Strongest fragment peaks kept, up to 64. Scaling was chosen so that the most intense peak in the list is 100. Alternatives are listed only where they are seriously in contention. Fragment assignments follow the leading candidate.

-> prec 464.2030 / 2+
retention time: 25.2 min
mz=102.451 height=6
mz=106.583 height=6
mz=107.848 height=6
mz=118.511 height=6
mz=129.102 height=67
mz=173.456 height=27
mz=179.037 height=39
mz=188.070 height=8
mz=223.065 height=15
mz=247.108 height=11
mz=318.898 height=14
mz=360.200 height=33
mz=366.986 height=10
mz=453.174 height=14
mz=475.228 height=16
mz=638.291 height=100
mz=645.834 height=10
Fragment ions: y3 at 360.20 | b3 at 453.17 | y4 at 475.23 | y5 at 638.29
Plausible peptides:
1. C(+58.01)KYDGQR [90%]
Chemical formula: C37H58N12O14S
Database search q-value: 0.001
Protein: Lysyl oxidase homolog 4 (Loxl4, Q924C6)
Residues: 720-726
Residues the ladder does not order: C1-K2, G5-R7

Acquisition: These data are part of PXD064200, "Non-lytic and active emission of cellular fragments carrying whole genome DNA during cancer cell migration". Species of origin: Mus musculus. Protease for the digest: trypsin. MS/MS acquired on Orbitrap Fusion.